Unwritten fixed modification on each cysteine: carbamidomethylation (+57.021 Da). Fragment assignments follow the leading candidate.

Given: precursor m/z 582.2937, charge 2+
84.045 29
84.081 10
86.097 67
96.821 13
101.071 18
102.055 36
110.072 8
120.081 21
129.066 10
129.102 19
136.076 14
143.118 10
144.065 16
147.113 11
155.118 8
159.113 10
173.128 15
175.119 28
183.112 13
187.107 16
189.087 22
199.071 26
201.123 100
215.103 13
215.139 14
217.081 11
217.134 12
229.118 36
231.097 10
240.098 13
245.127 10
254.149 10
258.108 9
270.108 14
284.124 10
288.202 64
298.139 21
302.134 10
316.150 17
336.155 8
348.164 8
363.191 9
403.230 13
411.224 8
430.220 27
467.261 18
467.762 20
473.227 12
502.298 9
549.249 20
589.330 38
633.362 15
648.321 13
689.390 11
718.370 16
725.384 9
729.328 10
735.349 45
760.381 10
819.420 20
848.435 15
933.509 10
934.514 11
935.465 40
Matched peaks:
imm. E-H2O 84.045
imm. K-NH3 84.081
imm. L/I 86.097
imm. E 102.055
y(1)-H2O+ 129.102
y(1)+ 147.113
a(2)+ 201.123
b(2)+ 229.118
b(3)-H2O+ 298.139
b(3)+ 316.150
y(3)+ 363.191
b(4)-H2O+ 411.224
y(5)+ 549.249
y(6)+ 648.321
y(7)+ 735.349
y(8)+ 848.435
y(9)+ 935.465
ID: DLSLSVGETDK - 0.99
Calculated monoisotopic mass: 1162.5717 Da
Matched intensity: 41%
Bond coverage: 7 of 10
Neutral mass: 1162.573 Da
Residues whose order the peaks leave open: D1-L2, G7-E8, T9-D10

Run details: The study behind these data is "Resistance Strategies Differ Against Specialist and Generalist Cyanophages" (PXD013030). Experimental condition: organism: Synechococcus; treatment: cyanophage infection. Cleavage enzyme: trypsin. These are HCD spectra acquired on Q Exactive.